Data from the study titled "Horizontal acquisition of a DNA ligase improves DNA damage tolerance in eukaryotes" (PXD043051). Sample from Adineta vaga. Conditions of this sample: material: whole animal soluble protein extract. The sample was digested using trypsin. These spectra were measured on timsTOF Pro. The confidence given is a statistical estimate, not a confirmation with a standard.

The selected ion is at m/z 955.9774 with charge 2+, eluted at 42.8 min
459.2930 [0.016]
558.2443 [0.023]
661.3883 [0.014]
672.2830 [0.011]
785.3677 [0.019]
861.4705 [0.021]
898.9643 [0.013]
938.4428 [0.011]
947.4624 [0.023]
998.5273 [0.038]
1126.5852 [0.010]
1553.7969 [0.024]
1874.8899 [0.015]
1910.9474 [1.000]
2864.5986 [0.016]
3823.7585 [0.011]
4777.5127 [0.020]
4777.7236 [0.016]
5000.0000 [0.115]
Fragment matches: 459.2930 is y4 | 661.3883 is y6 | 861.4705 is y8 | 998.5273 is y9 | 1126.5852 is y10 | 1553.7969 is y14 | 558.2443 is b5 | 672.2830 is b6 | 785.3677 is b7 | 947.4624 is p-NH3++ | 1910.9474 is p
Assignment: DLEEANLQHEATTAQLK
Match probability: 0.90
Molecular formula: C80H131N23O31
Monoisotopic mass: 1909.9381 Da
Mass error: +1.1 ppm
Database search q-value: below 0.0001
Residues the ladder does not order: D1-E3, E4-A5, E10-A11, A14-K17